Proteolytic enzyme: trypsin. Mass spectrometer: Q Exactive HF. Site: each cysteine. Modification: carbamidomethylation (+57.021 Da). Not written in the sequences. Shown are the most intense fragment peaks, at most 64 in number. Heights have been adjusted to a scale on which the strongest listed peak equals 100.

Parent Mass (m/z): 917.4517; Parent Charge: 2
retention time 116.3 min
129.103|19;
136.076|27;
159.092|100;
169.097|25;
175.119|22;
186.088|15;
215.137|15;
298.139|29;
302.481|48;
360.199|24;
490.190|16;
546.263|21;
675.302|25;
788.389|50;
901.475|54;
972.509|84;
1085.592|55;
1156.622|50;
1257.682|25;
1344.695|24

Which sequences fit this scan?
SDWTSTAIALLEADANR (prob. 0.99)

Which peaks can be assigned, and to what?
175.119 is y1, 360.199 is y3, 546.263 is y5, 675.302 is y6, 788.389 is y7, 901.475 is y8, 972.509 is y9, 1085.592 is y10, 1156.622 is y11, 1257.682 is y12, 1344.695 is y13, 490.190 is b4, 186.088 is int AN, 159.092 is imm W

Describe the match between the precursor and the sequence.
Using the theoretical m/z of 917.4525, one obtains an error of -0.9 ppm.

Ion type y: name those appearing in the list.
y1, y3, y5, y6, y7, y8, y9, y10, y11, y12 and y13.

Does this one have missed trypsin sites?
No, none.

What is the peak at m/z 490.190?
The signal at m/z 490.190 corresponds to b4, namely the first 4 residues (SDWT), charge 1+.